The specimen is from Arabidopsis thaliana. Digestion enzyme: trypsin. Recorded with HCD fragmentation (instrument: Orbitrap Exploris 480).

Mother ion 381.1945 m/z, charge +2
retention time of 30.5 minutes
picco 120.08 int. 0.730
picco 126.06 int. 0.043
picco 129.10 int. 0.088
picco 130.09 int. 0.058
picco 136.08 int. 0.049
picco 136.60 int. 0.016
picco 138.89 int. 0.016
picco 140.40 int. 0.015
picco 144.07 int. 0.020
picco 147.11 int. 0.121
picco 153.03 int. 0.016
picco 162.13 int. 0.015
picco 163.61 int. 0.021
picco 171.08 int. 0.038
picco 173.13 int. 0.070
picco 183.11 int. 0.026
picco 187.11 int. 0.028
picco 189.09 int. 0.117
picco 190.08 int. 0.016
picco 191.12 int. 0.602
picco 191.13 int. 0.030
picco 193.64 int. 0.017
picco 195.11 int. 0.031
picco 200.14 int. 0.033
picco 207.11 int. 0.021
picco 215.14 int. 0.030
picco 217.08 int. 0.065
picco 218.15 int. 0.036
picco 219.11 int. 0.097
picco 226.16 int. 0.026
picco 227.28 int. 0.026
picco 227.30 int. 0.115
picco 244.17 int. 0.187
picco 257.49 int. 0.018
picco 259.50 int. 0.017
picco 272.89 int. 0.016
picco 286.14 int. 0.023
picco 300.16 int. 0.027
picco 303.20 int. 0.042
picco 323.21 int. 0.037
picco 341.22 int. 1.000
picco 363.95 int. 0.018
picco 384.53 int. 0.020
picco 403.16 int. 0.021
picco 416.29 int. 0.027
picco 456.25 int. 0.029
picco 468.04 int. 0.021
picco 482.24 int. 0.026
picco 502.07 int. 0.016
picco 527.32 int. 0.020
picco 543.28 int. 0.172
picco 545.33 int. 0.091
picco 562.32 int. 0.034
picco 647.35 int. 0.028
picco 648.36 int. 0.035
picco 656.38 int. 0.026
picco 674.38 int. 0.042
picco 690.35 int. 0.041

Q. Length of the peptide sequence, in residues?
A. It has 7 residues.

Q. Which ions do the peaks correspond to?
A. 341.22 y3 | 120.08 Imm-F | 191.12 a2 | 244.17 y2 | 543.28 y5 | 147.11 y1 | 219.11 b2 | 129.10 y1-H2O | 130.09 y1-NH3 | 690.35 y6 | 323.21 y3-H2O | 195.11 PP internal | 456.25 y4 | 226.16 y2-H2O | 403.16 b4-H2O

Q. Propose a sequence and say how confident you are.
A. AFSDPPK (almost certain, 99%)

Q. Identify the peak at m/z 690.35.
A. m/z 690.35: y6, the last 6 residues (FSDPPK), charge 1+.